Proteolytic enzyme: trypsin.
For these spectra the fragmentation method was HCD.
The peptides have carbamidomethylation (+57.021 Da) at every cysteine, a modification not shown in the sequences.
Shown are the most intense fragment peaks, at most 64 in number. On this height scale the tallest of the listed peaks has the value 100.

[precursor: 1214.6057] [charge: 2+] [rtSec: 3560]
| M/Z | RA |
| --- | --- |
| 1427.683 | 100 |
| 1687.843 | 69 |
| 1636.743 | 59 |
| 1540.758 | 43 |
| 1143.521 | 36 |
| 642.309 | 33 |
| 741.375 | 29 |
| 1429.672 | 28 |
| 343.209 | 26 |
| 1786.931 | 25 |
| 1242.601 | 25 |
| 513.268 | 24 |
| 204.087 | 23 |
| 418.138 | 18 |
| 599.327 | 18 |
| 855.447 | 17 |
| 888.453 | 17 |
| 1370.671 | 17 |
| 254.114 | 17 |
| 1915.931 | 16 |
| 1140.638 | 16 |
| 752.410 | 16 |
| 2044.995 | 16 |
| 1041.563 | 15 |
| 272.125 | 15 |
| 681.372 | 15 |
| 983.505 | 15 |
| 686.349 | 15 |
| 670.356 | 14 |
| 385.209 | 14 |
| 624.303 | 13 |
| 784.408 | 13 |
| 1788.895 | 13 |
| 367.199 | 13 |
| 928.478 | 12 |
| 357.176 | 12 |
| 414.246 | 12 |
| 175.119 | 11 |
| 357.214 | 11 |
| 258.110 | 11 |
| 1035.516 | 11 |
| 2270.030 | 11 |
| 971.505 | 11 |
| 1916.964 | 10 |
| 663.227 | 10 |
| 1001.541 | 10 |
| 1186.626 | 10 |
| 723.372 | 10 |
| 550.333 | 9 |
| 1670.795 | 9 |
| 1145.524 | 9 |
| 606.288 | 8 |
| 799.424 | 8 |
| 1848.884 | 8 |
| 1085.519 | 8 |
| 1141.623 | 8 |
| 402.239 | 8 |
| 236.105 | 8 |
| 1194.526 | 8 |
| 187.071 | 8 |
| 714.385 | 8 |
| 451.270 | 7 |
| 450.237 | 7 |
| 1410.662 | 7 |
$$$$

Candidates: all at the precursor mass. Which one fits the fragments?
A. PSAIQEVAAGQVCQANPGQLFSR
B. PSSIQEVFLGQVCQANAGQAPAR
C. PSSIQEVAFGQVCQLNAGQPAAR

PSSIQEVFLGQVCQANAGQAPAR, option B. Number of matched b and y ions: 1 for A, 24 for B and 13 for C.

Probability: 0.99
Assignments:
175.119  y1
254.114  b3-H2O
258.110  int QE
272.125  b3
343.209  y3
357.176  int QEV
357.214  a4
367.199  b4-H2O
385.209  b4
414.246  y4
513.268  b5
599.327  y6
624.303  b6-H2O
642.309  b6
670.356  y7
723.372  b7-H2O
741.375  b7
784.408  y8
855.447  y9
888.453  b8
983.505  y10
1001.541  b9
1143.521  y11
1186.626  b11
1242.601  y12
1370.671  y13
1410.662  y14-NH3
1427.683  y14
1540.758  y15
1670.795  y16-NH3
1687.843  y16
1786.931  y17
1915.931  y18